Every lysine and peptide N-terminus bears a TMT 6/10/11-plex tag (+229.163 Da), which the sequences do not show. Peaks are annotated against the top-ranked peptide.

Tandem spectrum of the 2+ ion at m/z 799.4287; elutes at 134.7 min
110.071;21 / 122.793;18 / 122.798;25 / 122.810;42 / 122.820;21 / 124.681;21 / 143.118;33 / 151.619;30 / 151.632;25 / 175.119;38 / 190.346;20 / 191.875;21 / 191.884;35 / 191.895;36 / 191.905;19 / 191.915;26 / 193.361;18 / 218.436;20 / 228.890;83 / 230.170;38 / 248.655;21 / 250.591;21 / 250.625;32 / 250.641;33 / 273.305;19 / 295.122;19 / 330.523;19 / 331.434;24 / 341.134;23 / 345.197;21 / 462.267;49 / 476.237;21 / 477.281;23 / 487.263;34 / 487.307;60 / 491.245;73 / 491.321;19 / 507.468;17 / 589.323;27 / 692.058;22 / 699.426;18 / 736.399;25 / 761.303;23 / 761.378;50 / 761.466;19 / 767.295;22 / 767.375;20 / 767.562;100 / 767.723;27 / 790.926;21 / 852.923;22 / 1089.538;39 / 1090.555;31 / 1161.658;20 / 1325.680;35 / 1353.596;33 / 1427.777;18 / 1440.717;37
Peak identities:
  175.12 y1
  230.17 cleaved tag
  345.20 b1
  462.27 y4
  476.24 b2
  589.32 b3
  736.40 b4
Peptide: DMLFATLDTSVR, probable, 90%
Chemical formula: C67[13C]4H117N16[15N]O22S
Calculated monoisotopic mass: 1596.8384 Da
Precursor mass error: +2.8 ppm
Matched intensity: 13%
Backbone bonds with an ion: 6 of 11

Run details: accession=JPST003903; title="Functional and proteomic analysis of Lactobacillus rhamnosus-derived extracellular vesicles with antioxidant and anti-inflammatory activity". Sample: Lacticaseibacillus rhamnosus. The sample: strain: BS-Pro-8 (KCTC 15876BP); material: bacterial vesicles (extracellular vesicles and cell-derived vesicles, pooled); method: TMT 6-plex, nano-LC C18, Orbitrap Exploris 480; tmt channels: extracellular vesicles and cell-derived vesicles. Protein digestion was performed with trypsin. The experiment used HCD for fragmentation.